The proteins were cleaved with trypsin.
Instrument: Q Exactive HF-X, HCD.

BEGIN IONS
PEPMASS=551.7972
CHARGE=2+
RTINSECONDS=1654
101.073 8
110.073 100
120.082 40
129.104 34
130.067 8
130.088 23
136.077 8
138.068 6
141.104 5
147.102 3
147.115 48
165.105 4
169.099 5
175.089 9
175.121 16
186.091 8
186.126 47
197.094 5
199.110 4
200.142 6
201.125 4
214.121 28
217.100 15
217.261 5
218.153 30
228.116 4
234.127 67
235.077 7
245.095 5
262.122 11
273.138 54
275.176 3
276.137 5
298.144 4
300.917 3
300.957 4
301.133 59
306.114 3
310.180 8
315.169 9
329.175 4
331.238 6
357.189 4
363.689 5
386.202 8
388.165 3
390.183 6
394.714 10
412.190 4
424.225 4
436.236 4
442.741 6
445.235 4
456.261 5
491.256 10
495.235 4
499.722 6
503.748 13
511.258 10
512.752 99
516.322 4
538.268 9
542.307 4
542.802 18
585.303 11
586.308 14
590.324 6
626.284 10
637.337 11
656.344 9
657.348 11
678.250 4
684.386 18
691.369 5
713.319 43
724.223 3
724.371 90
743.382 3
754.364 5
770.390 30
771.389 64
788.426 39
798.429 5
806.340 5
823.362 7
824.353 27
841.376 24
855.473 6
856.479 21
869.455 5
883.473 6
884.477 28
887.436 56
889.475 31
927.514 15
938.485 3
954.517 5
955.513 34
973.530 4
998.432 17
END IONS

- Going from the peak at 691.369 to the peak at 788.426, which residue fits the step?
  Observed difference: 97.057. Matching residue: proline (P). Residue mass: 97.053.

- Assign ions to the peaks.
  147.12 is y1, 275.18 is y2, 491.26 is y4, 590.32 is y5, 691.37 is y6, 788.43 is y7, 394.71 is y7(2+), 889.48 is y8, 445.24 is y8(2+), 214.12 is b2, 315.17 is b3, 129.10 is y1-H2O, 130.09 is y1-NH3, 386.20 is y3-H2O, 771.39 is y7-NH3, 436.24 is y8-H2O(2+), 197.09 is b2-NH3, 298.14 is b3-NH3, 938.49 is b9-H2O, 186.13 is a2, 542.80 is precursor-H2O(2+), 101.07 is immonium Q

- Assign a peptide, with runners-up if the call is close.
  NVTPTVSEQK (99%)
Likely also present: RAEVEANLAK (2+), giving 218.15 is y2, 331.24 is y3, 456.26 is b4, 516.32 is y5, 585.30 is b5, 656.34 is b6, 770.39 is b7, 883.47 is b8, 954.52 is b9